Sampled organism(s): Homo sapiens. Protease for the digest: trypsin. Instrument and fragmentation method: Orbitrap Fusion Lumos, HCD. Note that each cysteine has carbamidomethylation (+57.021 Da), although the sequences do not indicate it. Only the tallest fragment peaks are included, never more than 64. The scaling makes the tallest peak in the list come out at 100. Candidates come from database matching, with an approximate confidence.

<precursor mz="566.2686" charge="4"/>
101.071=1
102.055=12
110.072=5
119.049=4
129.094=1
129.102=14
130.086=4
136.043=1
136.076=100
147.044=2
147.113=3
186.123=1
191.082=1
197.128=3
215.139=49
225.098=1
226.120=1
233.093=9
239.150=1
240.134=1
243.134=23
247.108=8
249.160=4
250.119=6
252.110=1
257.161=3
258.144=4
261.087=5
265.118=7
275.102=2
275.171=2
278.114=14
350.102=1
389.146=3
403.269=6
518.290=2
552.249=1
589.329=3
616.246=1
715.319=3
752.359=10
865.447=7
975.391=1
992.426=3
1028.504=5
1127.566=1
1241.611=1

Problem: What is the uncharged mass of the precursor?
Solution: 2261.045 Da, obtained as 4 × (m/z − 1.00728).

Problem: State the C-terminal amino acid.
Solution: It is lysine (K).

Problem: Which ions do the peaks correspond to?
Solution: 147.113 -> y(1) +K | 275.171 -> y(2) +Q | 403.269 -> y(3) +K | 518.290 -> y(4) +D | 589.329 -> y(5) +A | 752.359 -> y(6) +M(diox) | 865.447 -> y(7) +I | 1028.504 -> y(8) +Y | 1127.566 -> y(9) +V | 1241.611 -> y(10) +N | 243.134 -> b(2) +LE | 129.102 -> y(1)-H2O | 130.086 -> y(1)-NH3 | 257.161 -> y(2)-H2O | 258.144 -> y(2)-NH3 | 215.139 -> a(2) | 225.098 -> int(SH) | 250.119 -> int(YN-CO) | 252.110 -> int(HN) | 278.114 -> int(YN) | 350.102 -> int(M(diox)AD) | 101.071 -> Q immonium | 102.055 -> E immonium | 110.072 -> H immonium | 136.076 -> Y immonium

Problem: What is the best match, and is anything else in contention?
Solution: LEYNYNSHNVYIM(diox)ADKQK 90%